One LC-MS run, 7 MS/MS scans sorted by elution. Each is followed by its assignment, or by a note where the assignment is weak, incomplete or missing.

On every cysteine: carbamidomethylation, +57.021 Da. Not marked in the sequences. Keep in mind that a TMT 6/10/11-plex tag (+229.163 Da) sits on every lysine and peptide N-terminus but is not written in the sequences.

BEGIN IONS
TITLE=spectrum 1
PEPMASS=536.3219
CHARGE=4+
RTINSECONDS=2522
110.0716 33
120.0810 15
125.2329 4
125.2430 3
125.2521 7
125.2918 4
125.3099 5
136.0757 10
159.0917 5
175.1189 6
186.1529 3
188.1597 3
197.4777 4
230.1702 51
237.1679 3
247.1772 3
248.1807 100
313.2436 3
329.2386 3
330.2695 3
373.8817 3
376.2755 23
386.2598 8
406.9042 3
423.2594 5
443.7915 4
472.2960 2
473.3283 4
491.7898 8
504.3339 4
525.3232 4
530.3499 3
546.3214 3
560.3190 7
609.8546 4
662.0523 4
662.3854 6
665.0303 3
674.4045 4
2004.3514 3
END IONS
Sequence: KAVEYFSAASKPR with an M+1 precursor
Estimated confidence: 55%
Competing matches: HFEKLERVDGPK (10%)
Different peptides fit this precursor.
Measured neutral mass: 2141.258 Da (M+1 peak)
Ion assignments (best match):
* 120.0810 = Imm-F
* 136.0757 = Imm-Y
* 175.1189 = y1
* 230.1702 = tag ion
* 443.7915 = b4++
* 525.3232 = b5++

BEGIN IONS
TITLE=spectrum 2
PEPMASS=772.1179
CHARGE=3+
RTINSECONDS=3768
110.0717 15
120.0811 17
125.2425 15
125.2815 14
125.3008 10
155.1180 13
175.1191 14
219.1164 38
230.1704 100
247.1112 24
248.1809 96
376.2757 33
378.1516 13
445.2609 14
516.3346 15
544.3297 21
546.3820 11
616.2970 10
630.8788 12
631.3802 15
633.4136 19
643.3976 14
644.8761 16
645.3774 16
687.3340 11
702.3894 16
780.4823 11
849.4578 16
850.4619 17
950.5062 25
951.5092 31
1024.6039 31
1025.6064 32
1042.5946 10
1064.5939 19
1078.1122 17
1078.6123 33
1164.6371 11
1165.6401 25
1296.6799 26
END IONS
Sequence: TNVVQCKPFFSGLK with an M+2 precursor
Estimated confidence: 98%
Theoretical neutral mass: 2311.3331 Da | Measured neutral mass: 2313.332 Da (M+2 peak)
Ion assignments:
* 120.0811 = Imm-F
* 230.1704 = tag ion
* 376.2757 = y1
* 445.2609 = b2
* 516.3346 = a3
* 544.3297 = b3
* 546.3820 = y3
* 633.4136 = y4
* 643.3976 = b4
* 644.8761 = b7++
* 645.3774 = b7++ iso1
* 780.4823 = y5
* 1024.6039 = y7
* 1025.6064 = y7 iso1

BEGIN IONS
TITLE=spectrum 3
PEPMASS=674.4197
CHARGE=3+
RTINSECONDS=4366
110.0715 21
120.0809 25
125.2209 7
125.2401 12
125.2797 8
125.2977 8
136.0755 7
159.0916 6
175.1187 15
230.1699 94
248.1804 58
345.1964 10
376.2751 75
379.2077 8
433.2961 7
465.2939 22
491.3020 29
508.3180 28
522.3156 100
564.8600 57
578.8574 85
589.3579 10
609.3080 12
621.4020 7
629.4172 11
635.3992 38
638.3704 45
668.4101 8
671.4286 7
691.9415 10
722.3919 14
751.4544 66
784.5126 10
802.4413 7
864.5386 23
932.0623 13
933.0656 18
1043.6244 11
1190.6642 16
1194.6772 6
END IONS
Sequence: DKLNNLILFDK with an M+1 precursor
Estimated confidence: 99%
Theoretical neutral mass: 2019.2337 Da | Measured neutral mass: 2020.237 Da (M+1 peak)
Ion assignments:
* 120.0809 = Imm-F
* 230.1699 = tag ion
* 345.1964 = b1
* 376.2751 = y1
* 465.2939 = b4++
* 491.3020 = y2
* 522.3156 = b5++
* 578.8574 = b6++
* 635.3992 = b7++
* 638.3704 = y3
* 668.4101 = precursor-NH3+++
* 691.9415 = b8++
* 751.4544 = y4
* 864.5386 = y5
* 1043.6244 = b5

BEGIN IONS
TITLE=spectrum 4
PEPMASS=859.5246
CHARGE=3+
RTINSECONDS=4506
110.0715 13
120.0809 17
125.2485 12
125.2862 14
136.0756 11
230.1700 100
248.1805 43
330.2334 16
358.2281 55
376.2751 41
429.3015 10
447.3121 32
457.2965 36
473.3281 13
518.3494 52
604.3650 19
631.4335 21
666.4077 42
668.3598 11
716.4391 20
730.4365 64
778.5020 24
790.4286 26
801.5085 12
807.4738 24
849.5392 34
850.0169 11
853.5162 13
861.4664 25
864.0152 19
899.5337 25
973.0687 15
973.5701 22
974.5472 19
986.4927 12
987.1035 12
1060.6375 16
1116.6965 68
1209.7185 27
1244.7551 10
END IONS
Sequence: QVFGEAIKQPGIAFIAAK with an M+1 precursor
Estimated confidence: 99%
Theoretical neutral mass: 2574.5506 Da | Measured neutral mass: 2575.552 Da (M+1 peak)
Ion assignments:
* 120.0809 = Imm-F
* 230.1700 = tag ion
* 330.2334 = a1
* 358.2281 = b1
* 376.2751 = y1
* 429.3015 = a2
* 447.3121 = y2
* 457.2965 = b2
* 518.3494 = y3
* 604.3650 = b3
* 631.4335 = y4
* 666.4077 = b8++
* 730.4365 = b9++
* 778.5020 = y5
* 790.4286 = b5
* 801.5085 = y11++
* 807.4738 = b11++
* 849.5392 = y6
* 853.5162 = precursor-NH3+++
* 861.4664 = b6
* 864.0152 = b12++
* 899.5337 = b13++
* 973.0687 = b14++
* 973.5701 = b14++ iso1
* 974.5472 = b7
* 1116.6965 = y9
* 1244.7551 = y10

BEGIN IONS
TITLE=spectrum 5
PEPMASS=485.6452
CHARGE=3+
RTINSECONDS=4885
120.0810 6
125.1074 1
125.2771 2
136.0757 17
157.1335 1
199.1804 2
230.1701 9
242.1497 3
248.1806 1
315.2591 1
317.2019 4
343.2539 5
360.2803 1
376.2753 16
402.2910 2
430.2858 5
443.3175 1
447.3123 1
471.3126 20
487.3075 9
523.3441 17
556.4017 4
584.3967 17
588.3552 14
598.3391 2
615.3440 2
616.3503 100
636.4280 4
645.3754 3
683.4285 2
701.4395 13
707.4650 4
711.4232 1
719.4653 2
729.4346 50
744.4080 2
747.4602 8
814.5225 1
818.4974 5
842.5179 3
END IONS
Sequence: LQIYALFK with an M+1 precursor
Estimated confidence: 99%
Theoretical neutral mass: 1452.9110 Da | Measured neutral mass: 1453.914 Da (M+1 peak)
Ion assignments:
* 120.0810 = Imm-F
* 136.0757 = Imm-Y
* 230.1701 = tag ion
* 315.2591 = a1
* 343.2539 = b1
* 376.2753 = y1
* 443.3175 = a2
* 471.3126 = b2
* 523.3441 = y2
* 556.4017 = a3
* 584.3967 = b3
* 636.4280 = y3
* 707.4650 = y4
* 719.4653 = a4
* 747.4602 = b4
* 818.4974 = b5

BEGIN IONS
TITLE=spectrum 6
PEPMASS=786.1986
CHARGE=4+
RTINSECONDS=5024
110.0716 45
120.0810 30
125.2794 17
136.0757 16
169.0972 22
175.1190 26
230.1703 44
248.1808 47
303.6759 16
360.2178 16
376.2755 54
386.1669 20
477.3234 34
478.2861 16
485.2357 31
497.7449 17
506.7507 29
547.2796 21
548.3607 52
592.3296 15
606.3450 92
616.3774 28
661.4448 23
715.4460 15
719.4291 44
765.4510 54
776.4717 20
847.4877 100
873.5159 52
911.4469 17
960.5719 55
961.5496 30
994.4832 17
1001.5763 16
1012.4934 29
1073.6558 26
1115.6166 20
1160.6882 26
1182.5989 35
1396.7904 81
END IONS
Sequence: TFQLQLLSPSSNVVPALNQGTVTQVIR with an M+2 precursor
Estimated confidence: 95%
Theoretical neutral mass: 3138.7604 Da | Measured neutral mass: 3140.765 Da (M+2 peak)
Ion assignments:
* 120.0810 = Imm-F
* 169.0972 = PA internal
* 175.1190 = y1
* 230.1703 = tag ion
* 386.1669 = PSSN internal
* 478.2861 = b2
* 485.2357 = PSSNV internal
* 606.3450 = b3
* 616.3774 = y5
* 715.4460 = y6
* 719.4291 = b4
* 847.4877 = b5
* 873.5159 = y8
* 960.5719 = b6
* 1001.5763 = y9
* 1073.6558 = b7
* 1115.6166 = y10
* 1160.6882 = b8
* 1396.7904 = y13

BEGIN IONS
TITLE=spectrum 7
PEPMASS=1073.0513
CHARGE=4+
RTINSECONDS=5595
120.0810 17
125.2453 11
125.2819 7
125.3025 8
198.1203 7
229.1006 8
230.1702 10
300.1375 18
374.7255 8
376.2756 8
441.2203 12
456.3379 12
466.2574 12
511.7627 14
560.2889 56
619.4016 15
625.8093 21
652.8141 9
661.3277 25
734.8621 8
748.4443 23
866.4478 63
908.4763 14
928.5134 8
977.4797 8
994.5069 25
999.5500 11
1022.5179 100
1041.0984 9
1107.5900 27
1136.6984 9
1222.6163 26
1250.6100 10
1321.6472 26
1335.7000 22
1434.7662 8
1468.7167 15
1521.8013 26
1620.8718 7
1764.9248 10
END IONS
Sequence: LLYECNPMAFIIEQ(deam)AGGLATTGSVSVLDIQPTNIHER with an M+1 precursor
Estimated confidence: 45%
Competing matches: LLYECNPMAFIIEQAGGLATTGSVSVLDIQPTNIHER with an M+2 precursor (45%)
Deamidation and a 13C precursor both add about 1 Da.
Measured neutral mass: 4288.176 Da (M+1 peak)
Ion assignments (best match):
* 120.0810 = Imm-F
* 229.1006 = PM internal
* 230.1702 = tag ion
* 300.1375 = PMA internal
* 441.2203 = y3
* 456.3379 = b2
* 560.2889 = PMAFI internal
* 619.4016 = b3
* 748.4443 = b4
* 866.4478 = y7
* 908.4763 = b5
* 977.4797 = y8-NH3
* 994.5069 = y8
* 1022.5179 = b6
* 1107.5900 = y9
* 1222.6163 = y10
* 1250.6100 = b8
* 1321.6472 = b9
* 1335.7000 = y11
* 1434.7662 = y12
* 1468.7167 = b10
* 1521.8013 = y13
* 1620.8718 = y14
* 1764.9248 = y16

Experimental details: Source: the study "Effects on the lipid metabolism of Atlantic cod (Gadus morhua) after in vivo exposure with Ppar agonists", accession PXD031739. Biological source: Gadus morhua. Juvenile male Atlantic cod were injected with the Ppar agonists WY-14,643 or GW501516 at low and high dose, or with solvent control. Liver proteomics with TMT 10-plex labelling was used to study effects on lipid metabolism. Liver lysed in urea, trypsin digested, TMT 10-plex labelled, high-pH reversed-phase fractionated into 8 fractions, 2-hour nano-LC gradient, Q Exactive HF. Protease: trypsin. These are HCD spectra.